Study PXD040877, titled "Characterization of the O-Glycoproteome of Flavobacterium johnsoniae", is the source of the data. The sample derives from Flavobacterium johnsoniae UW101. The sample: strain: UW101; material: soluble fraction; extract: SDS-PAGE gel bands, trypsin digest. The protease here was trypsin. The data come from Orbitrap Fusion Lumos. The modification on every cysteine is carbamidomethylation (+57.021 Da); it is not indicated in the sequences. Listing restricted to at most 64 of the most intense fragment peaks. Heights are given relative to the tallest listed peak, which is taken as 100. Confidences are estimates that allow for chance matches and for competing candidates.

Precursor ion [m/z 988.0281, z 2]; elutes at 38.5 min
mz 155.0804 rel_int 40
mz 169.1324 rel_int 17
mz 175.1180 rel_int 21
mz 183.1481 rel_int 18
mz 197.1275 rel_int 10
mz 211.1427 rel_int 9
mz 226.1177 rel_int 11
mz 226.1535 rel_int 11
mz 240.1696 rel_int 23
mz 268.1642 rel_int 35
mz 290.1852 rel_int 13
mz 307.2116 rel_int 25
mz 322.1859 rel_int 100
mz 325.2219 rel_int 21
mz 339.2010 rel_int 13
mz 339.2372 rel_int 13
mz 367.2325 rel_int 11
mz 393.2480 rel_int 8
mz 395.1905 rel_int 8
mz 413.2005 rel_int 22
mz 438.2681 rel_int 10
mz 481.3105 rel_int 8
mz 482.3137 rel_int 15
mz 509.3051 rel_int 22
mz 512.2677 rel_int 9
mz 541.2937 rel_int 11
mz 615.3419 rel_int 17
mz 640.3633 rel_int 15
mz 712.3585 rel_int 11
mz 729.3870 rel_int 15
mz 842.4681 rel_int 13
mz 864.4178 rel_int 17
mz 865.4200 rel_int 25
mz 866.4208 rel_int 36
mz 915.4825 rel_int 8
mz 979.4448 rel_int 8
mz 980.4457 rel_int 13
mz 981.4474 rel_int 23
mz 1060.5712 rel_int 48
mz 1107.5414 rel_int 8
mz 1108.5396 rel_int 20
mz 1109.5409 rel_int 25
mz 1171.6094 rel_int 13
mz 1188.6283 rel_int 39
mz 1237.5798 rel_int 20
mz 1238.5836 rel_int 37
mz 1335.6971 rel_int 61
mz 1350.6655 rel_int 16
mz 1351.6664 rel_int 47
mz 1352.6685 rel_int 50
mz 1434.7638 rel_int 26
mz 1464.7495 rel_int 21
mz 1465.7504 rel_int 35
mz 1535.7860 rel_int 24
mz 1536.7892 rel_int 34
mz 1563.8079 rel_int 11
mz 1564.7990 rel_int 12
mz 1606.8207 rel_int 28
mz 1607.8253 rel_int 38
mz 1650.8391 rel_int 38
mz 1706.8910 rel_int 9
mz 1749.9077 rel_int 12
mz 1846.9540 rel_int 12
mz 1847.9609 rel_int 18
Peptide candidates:
1. KPVSEVFQAFINPEITR (99%)
Monoisotopic mass: 1974.0575 Da
Precursor mass error: -8.0 ppm
Matched intensity: 35%
Bonds covered: 12 of 16
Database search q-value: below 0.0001
Organism: Flavobacterium johnsoniae
Order taken from the database: A9-F10, P13-T16
Labelled peaks:
1335.6971 y11
1060.5712 y9
1188.6283 y10
1650.8391 y14
1434.7638 y12
307.2116 b3-H2O
413.2005 internal PVSE
325.2219 b3
175.1180 y1
1847.9609 y16 iso1
615.3419 y5
640.3633 b6
729.3870 y6
842.4681 y7
1171.6094 y10-NH3
1564.7990 y13 iso1
1749.9077 y15
1846.9540 y16
226.1535 b2
541.2937 b5
1563.8079 y13
712.3585 y6-NH3
512.2677 internal PVSEV
915.4825 b8